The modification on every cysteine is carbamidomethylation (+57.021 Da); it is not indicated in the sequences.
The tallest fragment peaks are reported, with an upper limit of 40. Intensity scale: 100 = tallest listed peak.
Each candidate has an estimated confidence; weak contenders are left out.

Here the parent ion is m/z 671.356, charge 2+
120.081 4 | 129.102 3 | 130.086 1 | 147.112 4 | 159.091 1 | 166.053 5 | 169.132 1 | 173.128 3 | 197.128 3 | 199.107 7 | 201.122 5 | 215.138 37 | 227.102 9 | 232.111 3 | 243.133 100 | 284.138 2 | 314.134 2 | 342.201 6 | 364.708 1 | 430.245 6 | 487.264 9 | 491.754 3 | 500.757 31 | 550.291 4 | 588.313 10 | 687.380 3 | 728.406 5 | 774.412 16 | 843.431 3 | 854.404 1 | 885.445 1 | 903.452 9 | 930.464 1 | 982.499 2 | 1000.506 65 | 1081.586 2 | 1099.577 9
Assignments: 243.13 [b2], 1000.51 [y9], 215.14 [a2], 500.76 [y9++], 774.41 [y7], 588.31 [y5], 487.26 [y4], 227.10 [internal-PE], 903.45 [y8], 1099.58 [y10], 199.11 [internal-PE-CO], 430.25 [y3], 342.20 [b3], 201.12 [internal-VT], 550.29 [y10++], 147.11 [y1], 129.10 [y1-H2O], 491.75 [y9-H2O++], 197.13 [internal-VP], 173.13 [internal-VT-CO], 687.38 [y6], 982.50 [y9-H2O], 284.14 [internal-PW], 314.13 [internal-PES], 159.09 [immonium W], 169.13 [internal-VP-CO], 885.45 [y8-H2O], 130.09 [y1-NH3]
Proposed sequence: LEVPESVTGPWK - 0.99
PTMs: none
Chemical formula: C62H96N14O19
Matched intensity: 93%
Cleavages seen: 9 of 11
Source protein: V-set and immunoglobulin domain-containing protein 4 (VSIG4, Q9Y279)
Taxon: Homo sapiens

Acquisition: The sample material stems from Homo sapiens. Experimental condition: material: urine; clinical group: healthy; extract: protein fraction (ultrafiltration retentate, digested); fraction: fraction 3-5; method: LC-MS/MS, Q Exactive. Which fragmentation method? HCD.